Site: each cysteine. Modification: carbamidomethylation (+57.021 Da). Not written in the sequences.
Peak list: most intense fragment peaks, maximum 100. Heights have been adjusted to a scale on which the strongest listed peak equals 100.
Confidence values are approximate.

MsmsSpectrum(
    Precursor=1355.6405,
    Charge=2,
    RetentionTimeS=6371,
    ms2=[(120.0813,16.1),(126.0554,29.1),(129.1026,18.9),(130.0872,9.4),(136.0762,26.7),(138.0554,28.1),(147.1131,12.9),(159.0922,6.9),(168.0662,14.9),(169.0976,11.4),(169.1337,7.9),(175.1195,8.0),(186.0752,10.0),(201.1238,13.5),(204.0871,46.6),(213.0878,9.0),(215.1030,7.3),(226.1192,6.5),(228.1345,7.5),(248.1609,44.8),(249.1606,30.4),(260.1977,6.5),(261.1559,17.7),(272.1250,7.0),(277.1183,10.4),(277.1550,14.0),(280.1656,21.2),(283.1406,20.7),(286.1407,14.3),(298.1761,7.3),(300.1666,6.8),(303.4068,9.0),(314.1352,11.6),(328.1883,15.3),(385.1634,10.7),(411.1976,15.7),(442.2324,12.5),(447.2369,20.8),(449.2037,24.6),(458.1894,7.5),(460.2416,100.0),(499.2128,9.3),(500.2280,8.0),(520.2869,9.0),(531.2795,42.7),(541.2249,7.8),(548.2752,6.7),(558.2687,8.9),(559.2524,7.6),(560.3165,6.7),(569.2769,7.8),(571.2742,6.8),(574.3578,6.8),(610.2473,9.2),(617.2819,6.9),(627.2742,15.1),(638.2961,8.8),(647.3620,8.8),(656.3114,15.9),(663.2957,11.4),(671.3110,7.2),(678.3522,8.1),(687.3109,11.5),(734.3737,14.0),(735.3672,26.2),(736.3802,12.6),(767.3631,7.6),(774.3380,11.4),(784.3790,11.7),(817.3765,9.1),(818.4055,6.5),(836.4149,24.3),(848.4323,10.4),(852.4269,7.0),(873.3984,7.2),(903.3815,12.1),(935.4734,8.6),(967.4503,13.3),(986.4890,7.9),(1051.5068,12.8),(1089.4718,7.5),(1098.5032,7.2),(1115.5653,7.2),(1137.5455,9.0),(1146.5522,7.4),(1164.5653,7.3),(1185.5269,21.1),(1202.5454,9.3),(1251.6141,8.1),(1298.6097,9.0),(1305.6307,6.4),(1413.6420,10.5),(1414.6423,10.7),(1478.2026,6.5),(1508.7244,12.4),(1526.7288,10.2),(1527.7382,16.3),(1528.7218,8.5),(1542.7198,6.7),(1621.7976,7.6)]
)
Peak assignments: y1 147.1131 | y2 248.1609 | y4 460.2416 | y5 531.2795 | y6 678.3522 | y7 735.3672 | y8 836.4149 | y9 967.4503 | y10 1098.5032 | y11 1185.5269 | y12 1298.6097 | y13 1413.6420 | y14 1526.7288 | b2 277.1550 | b4 449.2037 | b5 548.2752 | b6 663.2957 | y1-H2O 129.1026 | y1-NH3 130.0872 | y4-H2O 442.2324 | y8-H2O 818.4055 | y14-H2O 1508.7244 | y15-H2O 1621.7976 | b8-H2O 817.3765 | a2 249.1606 | int GDV 272.1250 | int LGD 286.1407 | int PDT 314.1352 | imm(F) 120.0813 | imm(Y) 136.0762 | y13 13C 1414.6423 | y14 13C 1527.7382
Peptide matches: {"YLGDVDATM(ox)SILDISMMTGFAPDTK isolated at M+2": "secure, 99%"}
Mods: oxidation on M9 | Share of listed intensity explained: 44% | Source protein: Complement C3 (C3, P01027) | Location: 1392-1416 | Species: Mus musculus | Observed mass: 2709.266 Da (M+2 peak) | Order not shown by the fragments: Y1-L2, G3-D4, A7-I11, P22-D23

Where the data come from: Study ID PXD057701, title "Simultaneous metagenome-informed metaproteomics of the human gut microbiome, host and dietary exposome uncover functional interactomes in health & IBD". Organisms in this study: Homo sapiens and Mus musculus. Proteins were cut into peptides with trypsin. Ions fragmented via HCD.